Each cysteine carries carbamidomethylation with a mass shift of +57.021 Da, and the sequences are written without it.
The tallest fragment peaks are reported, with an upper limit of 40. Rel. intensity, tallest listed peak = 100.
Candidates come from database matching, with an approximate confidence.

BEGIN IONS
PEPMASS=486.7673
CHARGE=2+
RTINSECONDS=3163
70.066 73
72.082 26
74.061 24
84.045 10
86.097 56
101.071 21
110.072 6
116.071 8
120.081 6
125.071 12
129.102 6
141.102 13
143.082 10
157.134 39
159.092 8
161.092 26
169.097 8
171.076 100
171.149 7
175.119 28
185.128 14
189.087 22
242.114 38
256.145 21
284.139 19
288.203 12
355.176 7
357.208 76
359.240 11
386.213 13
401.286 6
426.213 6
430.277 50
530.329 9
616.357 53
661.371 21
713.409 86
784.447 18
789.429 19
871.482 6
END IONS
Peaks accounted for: 175.119 (y1 +R); 288.203 (y2 +L); 359.240 (y3 +A); 430.277 (y4 +A); 616.357 (y5 +W); 713.409 (y6 +P); 357.208 (y6^2); 784.447 (y7 +A); 871.482 (y8 +S); 189.087 (b2 +TS); 171.076 (b2-18); 242.114 (b3-18); 74.061 (a1); 161.092 (a2); 141.102 (int. AP-28); 143.082 (int. AA); 157.134 (int. AL-28); 169.097 (int. AP); 185.128 (int. AL); 256.145 (int. PW-28); 284.139 (int. PW); 355.176 (int. APW); 426.213 (int. APWA); 70.066 (imm P); 86.097 (imm L/I); 159.092 (imm W)
Peptide: TSAPWAALR
Posterior probability: 99%
Calculated mass: 971.5189 Da
Cleavages seen: 8 of 8
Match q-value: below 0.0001
From protein: FIST domain protein (MXAN_0734, Q1DEC3)
Position in protein: 192-200
Precursor neutral mass: 971.520 Da

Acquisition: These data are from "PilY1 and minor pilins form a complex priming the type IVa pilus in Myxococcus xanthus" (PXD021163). The sample under study is from Myxococcus xanthus DK 1622. Sample conditions: strain: DK1622 derivative. Peptides were generated by digestion with trypsin. Spectrometer: Q Exactive.